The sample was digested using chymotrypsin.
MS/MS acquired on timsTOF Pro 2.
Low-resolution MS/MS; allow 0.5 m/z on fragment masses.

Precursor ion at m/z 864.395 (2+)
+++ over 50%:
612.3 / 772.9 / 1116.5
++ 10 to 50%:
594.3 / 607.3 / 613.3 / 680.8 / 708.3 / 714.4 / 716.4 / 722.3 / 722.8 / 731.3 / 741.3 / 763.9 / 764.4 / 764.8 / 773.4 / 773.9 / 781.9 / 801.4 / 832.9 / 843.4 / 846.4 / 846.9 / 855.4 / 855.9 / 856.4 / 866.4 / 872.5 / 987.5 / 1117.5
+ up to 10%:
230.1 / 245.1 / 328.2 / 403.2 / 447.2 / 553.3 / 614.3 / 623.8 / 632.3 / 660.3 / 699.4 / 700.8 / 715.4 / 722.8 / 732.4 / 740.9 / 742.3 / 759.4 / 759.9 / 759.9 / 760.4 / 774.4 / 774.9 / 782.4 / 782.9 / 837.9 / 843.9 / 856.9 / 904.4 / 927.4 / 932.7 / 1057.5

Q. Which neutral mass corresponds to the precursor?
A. Subtract 1.00728 from the m/z and multiply the result by 2: 1726.775 Da.

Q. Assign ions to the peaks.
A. 612.3 [y5], 741.3 [y6 +E], 927.4 [y8 +AD], 230.1 [b2 +TQ], 714.4 [b6], 801.4 [b7 +S], 872.5 [b8 +A], 987.5 [b9 +D], 1116.5 [b10 +E], 607.3 [b11++ +P], 680.8 [b12++ +M(+15.99)], 731.3 [b13++ +T], 781.9 [b14++ +T], 594.3 [y5-H2O], 740.9 [y13-H2O++], 722.3 [b13-H2O++], 772.9 [b14-H2O++], 855.4 [precursor-H2O++], 613.3 [y5 13C], 742.3 [y6 13C], 1117.5 [b10 13C]

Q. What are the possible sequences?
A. TQVQTRSADEPM(+15.99)TTF
Estimated confidence: highly likely

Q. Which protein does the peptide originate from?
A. Transcription elongation factor A protein 1 (TCEA1, P23193), residues 274 to 288.

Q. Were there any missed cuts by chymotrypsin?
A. There are none.

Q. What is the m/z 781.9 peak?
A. The ion at m/z 781.9 is b14++, corresponding to the first 14 residues (TQVQTRSADEPMTT), charge 2+.

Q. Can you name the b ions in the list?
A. b2, b6, b7, b8, b9, b10, b11, b12, b13 and b14.